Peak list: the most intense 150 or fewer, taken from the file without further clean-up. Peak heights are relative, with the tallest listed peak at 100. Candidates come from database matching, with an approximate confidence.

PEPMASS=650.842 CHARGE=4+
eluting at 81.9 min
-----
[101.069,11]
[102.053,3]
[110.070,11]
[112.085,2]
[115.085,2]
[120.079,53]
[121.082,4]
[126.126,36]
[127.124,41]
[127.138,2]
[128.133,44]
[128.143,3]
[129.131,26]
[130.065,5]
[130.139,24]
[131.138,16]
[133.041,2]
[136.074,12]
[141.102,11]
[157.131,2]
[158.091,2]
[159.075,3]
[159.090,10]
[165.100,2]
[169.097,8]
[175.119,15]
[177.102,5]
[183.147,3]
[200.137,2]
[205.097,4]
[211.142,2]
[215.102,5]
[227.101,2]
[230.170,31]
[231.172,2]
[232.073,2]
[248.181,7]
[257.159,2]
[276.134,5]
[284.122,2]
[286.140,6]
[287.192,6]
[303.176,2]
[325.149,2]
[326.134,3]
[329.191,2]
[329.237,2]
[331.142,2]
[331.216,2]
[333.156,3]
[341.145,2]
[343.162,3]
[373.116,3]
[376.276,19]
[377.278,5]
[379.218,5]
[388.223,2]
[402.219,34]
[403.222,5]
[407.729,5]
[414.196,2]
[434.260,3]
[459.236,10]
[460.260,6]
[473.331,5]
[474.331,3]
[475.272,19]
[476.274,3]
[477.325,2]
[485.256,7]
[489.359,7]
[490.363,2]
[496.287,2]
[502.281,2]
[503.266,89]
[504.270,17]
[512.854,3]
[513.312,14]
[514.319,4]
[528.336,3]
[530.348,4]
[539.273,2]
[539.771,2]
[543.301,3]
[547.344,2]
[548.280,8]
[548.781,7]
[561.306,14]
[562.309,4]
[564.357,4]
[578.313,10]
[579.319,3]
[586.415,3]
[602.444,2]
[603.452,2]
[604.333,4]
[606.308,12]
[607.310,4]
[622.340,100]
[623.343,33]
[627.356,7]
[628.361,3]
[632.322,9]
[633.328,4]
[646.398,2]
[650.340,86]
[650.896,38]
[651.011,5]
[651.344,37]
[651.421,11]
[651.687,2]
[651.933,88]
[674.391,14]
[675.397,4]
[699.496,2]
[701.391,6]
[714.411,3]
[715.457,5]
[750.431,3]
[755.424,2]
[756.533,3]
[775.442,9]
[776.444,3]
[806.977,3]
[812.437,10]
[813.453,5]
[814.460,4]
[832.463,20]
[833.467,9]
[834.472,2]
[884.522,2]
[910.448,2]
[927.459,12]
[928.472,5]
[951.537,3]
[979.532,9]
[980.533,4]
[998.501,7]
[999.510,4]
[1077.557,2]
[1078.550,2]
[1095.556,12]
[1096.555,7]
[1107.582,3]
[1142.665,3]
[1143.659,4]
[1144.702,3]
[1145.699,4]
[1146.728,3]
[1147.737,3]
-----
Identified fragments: 175.119 y1 +R, 303.176 y2 +Q, 513.312 y4 +PI, 257.159 y4^2, 627.356 y5 +N, 755.424 y6 +Q, 812.437 y7 +G, 927.459 y8 +N(deam), 998.501 y9 +A, 1095.556 y10 +P, 548.280 y10^2, 331.216 b1 +(tmt)-T, 460.260 b2 +E, 561.306 b3 +T, 674.391 b4 +I, 775.442 b5 +T, 832.463 b6 +G, 979.532 b7 +F, 1107.582 b8 +Q, 158.091 y1-NH3, 496.287 y4-NH3, 910.448 y8-NH3, 543.301 b3-H2O, 646.398 a4, 951.537 a7, 284.122 internal PAN(deam), 286.140 internal VDA, 333.156 internal GFQ, 341.145 internal PAN(deam)G, 343.162 internal QVD, 414.196 internal QVDA, 101.069 imm(Q), 120.079 imm(F), 230.170 cleaved tag, 126.126 reporter ion, 127.124 reporter ion, 127.138 reporter ion, 128.133 reporter ion, 129.131 reporter ion, 130.139 reporter ion, 131.138 reporter ion, 121.082 imm(F) 13C, 231.172 cleaved tag 13C, 514.319 y4 13C, 548.781 y10^2 13C, 562.309 b3 13C, 628.361 y5 13C, 675.397 b4 13C, 776.444 b5 13C, 833.467 b6 13C, 834.472 b6 13C2, 980.533 b7 13C, 999.510 y9 13C, 1096.555 y10 13C
Best match: (tmt)-TETITGFQVDAIPAN(deam)GQNPIQR (confident)
Molecular formula: C110[13C]4H183N30[15N]O38 | Bond coverage: 17 of 21 | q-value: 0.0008 | Neutral mass: 2599.339 Da | Order taken from the database: V9-I12, P19-I20

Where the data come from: The biological material was derived from Canis lupus. Serum proteins reduced, alkylated, acetone precipitated, trypsin digested, TMT six-plex labeled, combined with internal standard pool; nanoLC C18 120 min gradient, Q Exactive Plus DDA Top8. Sample details: material: serum. The protease used was trypsin.